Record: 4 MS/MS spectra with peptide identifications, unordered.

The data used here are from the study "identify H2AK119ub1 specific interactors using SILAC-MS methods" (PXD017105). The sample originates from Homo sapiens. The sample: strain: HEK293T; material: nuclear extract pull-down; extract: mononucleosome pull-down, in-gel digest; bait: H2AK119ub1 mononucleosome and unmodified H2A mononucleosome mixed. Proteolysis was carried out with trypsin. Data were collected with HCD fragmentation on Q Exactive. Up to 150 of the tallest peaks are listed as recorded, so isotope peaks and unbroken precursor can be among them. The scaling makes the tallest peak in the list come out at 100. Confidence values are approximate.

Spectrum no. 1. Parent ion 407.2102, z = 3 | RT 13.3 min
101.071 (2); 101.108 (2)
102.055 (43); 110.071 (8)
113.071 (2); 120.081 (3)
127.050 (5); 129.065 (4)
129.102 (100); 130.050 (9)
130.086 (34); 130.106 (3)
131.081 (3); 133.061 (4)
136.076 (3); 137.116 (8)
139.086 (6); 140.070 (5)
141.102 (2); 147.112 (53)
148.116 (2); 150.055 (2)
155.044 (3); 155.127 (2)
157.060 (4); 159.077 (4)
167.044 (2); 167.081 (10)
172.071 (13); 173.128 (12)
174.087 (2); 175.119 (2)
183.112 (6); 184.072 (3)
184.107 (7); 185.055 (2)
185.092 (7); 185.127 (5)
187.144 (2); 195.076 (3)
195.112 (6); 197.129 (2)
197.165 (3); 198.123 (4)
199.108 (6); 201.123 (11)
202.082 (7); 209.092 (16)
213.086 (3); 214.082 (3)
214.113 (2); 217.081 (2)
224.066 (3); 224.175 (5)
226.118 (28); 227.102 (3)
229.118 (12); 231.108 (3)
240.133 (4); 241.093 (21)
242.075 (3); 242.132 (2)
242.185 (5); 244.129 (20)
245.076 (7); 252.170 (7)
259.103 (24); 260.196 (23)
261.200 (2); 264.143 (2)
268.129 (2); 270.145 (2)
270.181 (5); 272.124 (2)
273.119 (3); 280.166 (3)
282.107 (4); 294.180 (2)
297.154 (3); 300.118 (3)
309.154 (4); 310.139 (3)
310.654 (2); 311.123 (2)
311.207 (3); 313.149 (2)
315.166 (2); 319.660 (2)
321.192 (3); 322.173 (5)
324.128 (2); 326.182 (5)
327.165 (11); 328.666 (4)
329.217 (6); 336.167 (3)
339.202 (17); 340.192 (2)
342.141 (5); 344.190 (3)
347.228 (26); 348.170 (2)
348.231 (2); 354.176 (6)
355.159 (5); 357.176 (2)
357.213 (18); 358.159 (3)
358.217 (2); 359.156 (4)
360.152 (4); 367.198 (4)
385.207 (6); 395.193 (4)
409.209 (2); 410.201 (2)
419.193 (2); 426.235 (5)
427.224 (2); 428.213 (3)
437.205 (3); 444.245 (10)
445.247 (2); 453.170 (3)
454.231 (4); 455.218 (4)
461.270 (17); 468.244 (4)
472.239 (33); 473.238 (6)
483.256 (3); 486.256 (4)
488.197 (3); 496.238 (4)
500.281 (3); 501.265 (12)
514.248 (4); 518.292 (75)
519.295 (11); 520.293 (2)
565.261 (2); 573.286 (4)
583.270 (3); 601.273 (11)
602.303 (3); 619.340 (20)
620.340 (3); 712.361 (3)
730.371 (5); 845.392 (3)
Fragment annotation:
101.108 → immonium K
102.055 → immonium E
129.102 → y(1)-H2O
130.086 → y(1)-NH3
130.106 → y(1)-H2O 13C
131.081 → int TG-CO
147.112 → y(1)
148.116 → y(1) 13C
159.077 → int TG
172.071 → int GN
173.128 → int SL-CO
174.087 → int NS-CO
183.112 → int SL-H2O
184.072 → int NS-H2O
201.123 → int SL
202.082 → int NS
217.081 → int DE-CO
226.118 → b(2)-H2O
227.102 → b(2)-NH3
229.118 → int LD
241.093 → int GNS-H2O
242.185 → y(2)-H2O
244.129 → b(2)
245.076 → int DE
259.103 → int GNS
260.196 → y(2)
261.200 → y(2) 13C
273.119 → int TGN
297.154 → int NSL-H2O
315.166 → int NSL
329.217 → a(3)
339.202 → b(3)-H2O
347.228 → y(3)
348.231 → y(3) 13C
357.213 → b(3)
358.159 → int LDE
358.217 → b(3) 13C
360.152 → int TGNS
444.245 → y(4)-NH3
445.247 → y(4)-NH3 13C
454.231 → b(4)-H2O
461.270 → y(4)
472.239 → b(4)
473.238 → b(4) 13C
486.256 → int KLDE
500.281 → y(5)-H2O
501.265 → y(5)-NH3
518.292 → y(5)
519.295 → y(5) 13C
583.270 → b(5)-H2O
619.340 → y(6)
620.340 → y(6) 13C
730.371 → y(7)-H2O
845.392 → y(8)-H2O
Candidates, best first:
1) DKLDETGNSLK (confidence 99%)
Modified residues: none | Error: -0.3 ppm | Protein match: DNA topoisomerase 2-alpha (TOP2A, P11388) | Neutral mass: 1218.609 Da

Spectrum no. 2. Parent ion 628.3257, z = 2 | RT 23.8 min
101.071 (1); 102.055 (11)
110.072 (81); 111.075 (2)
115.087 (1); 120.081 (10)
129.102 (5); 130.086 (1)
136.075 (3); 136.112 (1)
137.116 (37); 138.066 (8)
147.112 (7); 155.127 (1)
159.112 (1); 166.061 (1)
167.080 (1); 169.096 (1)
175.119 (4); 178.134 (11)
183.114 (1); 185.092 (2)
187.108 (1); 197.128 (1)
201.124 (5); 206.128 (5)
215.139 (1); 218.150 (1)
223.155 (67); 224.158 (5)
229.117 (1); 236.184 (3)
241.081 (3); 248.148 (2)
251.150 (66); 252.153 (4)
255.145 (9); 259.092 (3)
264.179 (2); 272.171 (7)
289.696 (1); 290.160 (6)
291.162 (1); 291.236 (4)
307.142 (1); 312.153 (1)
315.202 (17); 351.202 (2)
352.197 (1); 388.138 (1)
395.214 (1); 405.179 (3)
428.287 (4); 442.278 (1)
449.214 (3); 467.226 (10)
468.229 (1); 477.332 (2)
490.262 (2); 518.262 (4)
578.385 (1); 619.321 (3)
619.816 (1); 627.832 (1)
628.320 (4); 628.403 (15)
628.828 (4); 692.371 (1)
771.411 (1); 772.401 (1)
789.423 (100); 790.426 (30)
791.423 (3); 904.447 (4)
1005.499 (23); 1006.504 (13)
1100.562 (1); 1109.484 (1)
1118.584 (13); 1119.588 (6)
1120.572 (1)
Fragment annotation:
110.072 → immonium H
111.075 → immonium H 13C
136.075 → immonium Y
167.080 → int PS-H2O
175.119 → y(1)
185.092 → int PS
197.128 → int LT-H2O
215.139 → int LT
223.155 → a(2)
224.158 → a(2) 13C
251.150 → b(2)
252.153 → b(2) 13C
255.145 → y(2)-NH3
272.171 → y(2)
352.197 → b(3)
395.214 → y(7)^2+
405.179 → int PSYG
442.278 → y(4)
449.214 → b(4)-H2O
467.226 → b(4)
468.229 → b(4) 13C
518.262 → int PSYGI
619.321 → prec-H2O^2+
628.320 → prec^2+
692.371 → y(6)
771.411 → y(7)-H2O
772.401 → y(7)-NH3
789.423 → y(7)
790.426 → y(7) 13C
791.423 → y(7) 13C2
904.447 → y(8)
1005.499 → y(9)
1006.504 → y(9) 13C
1100.562 → y(10)-H2O
1118.584 → y(10)
1119.588 → y(10) 13C
Candidates, best first:
1) HLTDPSYGIPR (confidence 99%)
Modified residues: none | Error: +0.9 ppm | Protein match: DNA-directed RNA polymerase I subunit RPA2 (POLR1B, Q9H9Y6) | Neutral mass: 1254.637 Da

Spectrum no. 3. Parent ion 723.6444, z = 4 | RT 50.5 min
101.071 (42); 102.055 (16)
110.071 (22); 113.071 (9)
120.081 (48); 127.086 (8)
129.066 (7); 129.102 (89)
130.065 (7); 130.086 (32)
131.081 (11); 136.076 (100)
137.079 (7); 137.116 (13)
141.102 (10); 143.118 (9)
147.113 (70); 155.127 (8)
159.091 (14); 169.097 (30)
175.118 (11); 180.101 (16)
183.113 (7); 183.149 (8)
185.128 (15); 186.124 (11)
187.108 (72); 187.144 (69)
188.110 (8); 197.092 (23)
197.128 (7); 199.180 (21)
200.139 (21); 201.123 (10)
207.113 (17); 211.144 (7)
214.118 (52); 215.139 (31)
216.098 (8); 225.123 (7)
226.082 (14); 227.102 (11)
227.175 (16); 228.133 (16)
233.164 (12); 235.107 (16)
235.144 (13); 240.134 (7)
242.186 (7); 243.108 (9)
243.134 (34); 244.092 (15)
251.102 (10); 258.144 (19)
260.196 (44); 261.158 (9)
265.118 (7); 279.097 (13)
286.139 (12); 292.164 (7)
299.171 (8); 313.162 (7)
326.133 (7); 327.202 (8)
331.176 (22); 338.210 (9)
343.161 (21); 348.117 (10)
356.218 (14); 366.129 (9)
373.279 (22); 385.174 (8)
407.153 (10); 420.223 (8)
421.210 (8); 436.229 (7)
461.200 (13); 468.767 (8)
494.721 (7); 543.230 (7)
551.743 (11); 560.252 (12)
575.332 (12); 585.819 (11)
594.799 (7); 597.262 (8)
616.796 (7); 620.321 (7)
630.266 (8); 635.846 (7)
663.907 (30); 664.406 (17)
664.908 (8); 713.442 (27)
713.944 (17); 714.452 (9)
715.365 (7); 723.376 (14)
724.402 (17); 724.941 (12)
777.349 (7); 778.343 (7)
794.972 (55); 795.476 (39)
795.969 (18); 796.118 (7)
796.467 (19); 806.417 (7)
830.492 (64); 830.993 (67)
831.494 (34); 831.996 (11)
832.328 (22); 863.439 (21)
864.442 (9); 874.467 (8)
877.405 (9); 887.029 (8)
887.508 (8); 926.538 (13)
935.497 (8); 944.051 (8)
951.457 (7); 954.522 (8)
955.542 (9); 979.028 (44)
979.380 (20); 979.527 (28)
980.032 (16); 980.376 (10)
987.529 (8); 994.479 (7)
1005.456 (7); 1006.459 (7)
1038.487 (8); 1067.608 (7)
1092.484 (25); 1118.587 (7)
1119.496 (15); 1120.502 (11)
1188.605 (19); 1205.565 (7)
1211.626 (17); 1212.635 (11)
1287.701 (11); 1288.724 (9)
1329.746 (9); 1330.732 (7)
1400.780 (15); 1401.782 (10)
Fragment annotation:
101.071 → immonium Q
102.055 → immonium E
129.102 → y(1)-H2O
130.086 → y(1)-NH3
136.076 → immonium Y
137.079 → immonium Y 13C
147.113 → y(1)
186.124 → a(2)
187.144 → y(3)^2+
197.092 → b(2)-NH3
214.118 → b(2)
242.186 → y(2)-H2O
260.196 → y(2)
299.171 → int NIA
326.133 → b(3)-NH3
343.161 → b(3)
373.279 → y(3)
407.153 → int NEY
421.210 → int EYK
494.721 → b(8)-NH3^2+
551.743 → b(9)-NH3^2+
560.252 → b(9)^2+
616.796 → b(10)^2+
663.907 → y(12)^2+
664.406 → y(12)^2+ 13C
664.908 → y(12)^2+ 13C2
713.442 → y(13)^2+
713.944 → y(13)^2+ 13C
714.452 → y(13)^2+ 13C2
794.972 → y(14)^2+
795.476 → y(14)^2+ 13C
796.118 → y(21)^3+
830.492 → y(15)^2+
830.993 → y(15)^2+ 13C
831.494 → y(15)^2+ 13C2
831.996 → y(15)^2+ 13C3
877.405 → b(7)
887.029 → y(16)^2+
944.051 → y(17)^2+
1005.456 → b(8)
1006.459 → b(8) 13C
1119.496 → b(9)
1120.502 → b(9) 13C
1330.732 → y(23)-H2O^2+
Candidates, best first:
1) VNEYKENQNIAYVSLRPAQTTVLIK (confidence 99%)
Modified residues: none | Error: -2.3 ppm | Protein match: WD repeat-containing protein 76 (WDR76, Q9H967) | Neutral mass: 2890.548 Da

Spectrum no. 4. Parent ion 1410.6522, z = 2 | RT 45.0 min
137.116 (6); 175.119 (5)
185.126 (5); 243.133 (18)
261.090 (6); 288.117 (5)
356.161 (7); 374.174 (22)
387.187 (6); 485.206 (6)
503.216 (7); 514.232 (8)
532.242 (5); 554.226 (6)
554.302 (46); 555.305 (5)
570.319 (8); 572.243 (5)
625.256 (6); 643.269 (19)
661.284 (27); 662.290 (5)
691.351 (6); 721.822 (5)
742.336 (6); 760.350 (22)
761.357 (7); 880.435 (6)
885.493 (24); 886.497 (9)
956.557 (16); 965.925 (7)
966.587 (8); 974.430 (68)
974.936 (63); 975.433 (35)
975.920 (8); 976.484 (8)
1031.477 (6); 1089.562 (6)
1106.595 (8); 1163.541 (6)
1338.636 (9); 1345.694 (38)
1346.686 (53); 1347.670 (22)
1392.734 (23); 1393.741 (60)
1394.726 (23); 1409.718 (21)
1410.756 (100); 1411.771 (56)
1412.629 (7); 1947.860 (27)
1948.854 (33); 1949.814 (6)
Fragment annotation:
175.119 → y(1)
243.133 → int LE
261.090 → b(2)
288.117 → int ESA
356.161 → b(3)-H2O
374.174 → b(3)
387.187 → int ESAV
485.206 → b(4)-H2O
503.216 → b(4)
554.302 → y(5)
555.305 → y(5) 13C
572.243 → b(5)-H2O
643.269 → b(6)-H2O
661.284 → b(6)
662.290 → b(6) 13C
691.351 → y(6)
742.336 → b(7)-H2O
760.350 → b(7)
761.357 → b(7) 13C
965.925 → y(19)-NH3^2+
974.430 → y(19)^2+
974.936 → y(19)^2+ 13C
975.433 → y(19)^2+ 13C2
1163.541 → y(12)
1947.860 → y(19)
1948.854 → y(19) 13C
Candidates, best first:
1) EMLESAVLPPEDMSQSGPSGSHPQGPR (confidence 90%)
Modified residues: none | Error: +1.6 ppm | Protein match: Ribosomal RNA processing protein 1 homolog B (RRP1B, Q14684) | Neutral mass: 2819.290 Da